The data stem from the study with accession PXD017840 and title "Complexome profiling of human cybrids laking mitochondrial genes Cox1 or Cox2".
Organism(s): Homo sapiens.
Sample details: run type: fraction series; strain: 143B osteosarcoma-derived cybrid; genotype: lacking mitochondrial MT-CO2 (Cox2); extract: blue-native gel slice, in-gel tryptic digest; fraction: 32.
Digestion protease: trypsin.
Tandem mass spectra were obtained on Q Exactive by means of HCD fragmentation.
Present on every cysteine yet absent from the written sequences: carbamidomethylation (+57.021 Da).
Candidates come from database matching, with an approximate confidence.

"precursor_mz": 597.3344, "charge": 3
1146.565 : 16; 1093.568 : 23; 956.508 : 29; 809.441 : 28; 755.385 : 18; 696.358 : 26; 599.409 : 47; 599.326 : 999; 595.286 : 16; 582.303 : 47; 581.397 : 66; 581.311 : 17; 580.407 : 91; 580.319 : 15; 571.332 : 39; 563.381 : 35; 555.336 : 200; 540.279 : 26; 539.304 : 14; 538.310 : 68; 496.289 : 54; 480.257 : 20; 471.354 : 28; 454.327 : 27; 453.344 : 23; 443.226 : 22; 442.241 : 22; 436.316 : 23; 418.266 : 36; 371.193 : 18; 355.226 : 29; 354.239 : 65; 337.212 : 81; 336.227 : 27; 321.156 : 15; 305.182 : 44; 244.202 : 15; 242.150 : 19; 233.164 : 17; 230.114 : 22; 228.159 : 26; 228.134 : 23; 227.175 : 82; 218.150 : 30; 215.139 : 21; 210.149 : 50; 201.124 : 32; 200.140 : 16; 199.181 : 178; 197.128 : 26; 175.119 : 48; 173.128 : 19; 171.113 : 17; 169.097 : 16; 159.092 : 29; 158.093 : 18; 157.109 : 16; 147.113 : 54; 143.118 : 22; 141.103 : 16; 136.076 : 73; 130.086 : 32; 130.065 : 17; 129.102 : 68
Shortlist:
- IIITQQHFIYDISAK - 99%
Modifications: none
Molecular formula: C84H132N20O23
Theoretical neutral mass: 1788.9774 Da
Matched intensity: 23%
Bonds covered: 9 of 14
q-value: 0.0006
Protein match: Thyrotropin-releasing hormone-degrading ectoenzyme (TRHDE, Q9UKU6)
Order not shown by the fragments: I3-Q6, Y10-D11
Assignments: 129.102: y1-H2O, 130.086: y1-NH3, 136.076: Imm-Y, 147.113: y1, 199.181: a2, 200.140: y2-H2O, 201.124: y2-NH3, 218.150: y2, 227.175: b2, 305.182: y3, 418.266: y4, 539.304: b9-NH3^2+, 696.358: y6, 809.441: y7, 956.508: y8, 1093.568: y9